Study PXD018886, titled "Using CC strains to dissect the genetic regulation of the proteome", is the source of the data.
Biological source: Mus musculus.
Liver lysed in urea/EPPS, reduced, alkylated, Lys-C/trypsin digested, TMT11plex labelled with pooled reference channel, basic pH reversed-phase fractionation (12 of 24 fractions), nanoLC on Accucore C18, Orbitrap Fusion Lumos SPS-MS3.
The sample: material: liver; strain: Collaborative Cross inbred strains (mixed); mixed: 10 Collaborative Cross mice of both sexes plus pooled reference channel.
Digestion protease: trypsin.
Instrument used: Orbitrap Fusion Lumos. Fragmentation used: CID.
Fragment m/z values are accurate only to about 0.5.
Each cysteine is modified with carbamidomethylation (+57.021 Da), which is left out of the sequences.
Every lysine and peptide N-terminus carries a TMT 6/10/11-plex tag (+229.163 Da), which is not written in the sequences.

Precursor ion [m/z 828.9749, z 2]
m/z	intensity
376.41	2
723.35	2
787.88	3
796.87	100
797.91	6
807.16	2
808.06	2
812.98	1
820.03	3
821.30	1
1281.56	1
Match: GTGGTAM(ox)LSFLK
Match confidence: 0.90
Other candidates: n/a
Mods: oxidation on M7
Elemental formula: C68[13C]8H127N15[15N]2O21S
Calculated mass: 1655.9322 Da
Precursor mass error: +1.8 ppm
Intensity explained: 6%
Backbone bonds with an ion: 3 of 11
Organism: Mus musculus
Neutral mass: 1655.935 Da
Order not fixed by the main ion series: G1-M7, S9-L11
Identified fragments: 723.35 = y_4, 820.03 = prec-H2O++, 821.30 = b_7, 1281.56 = b_11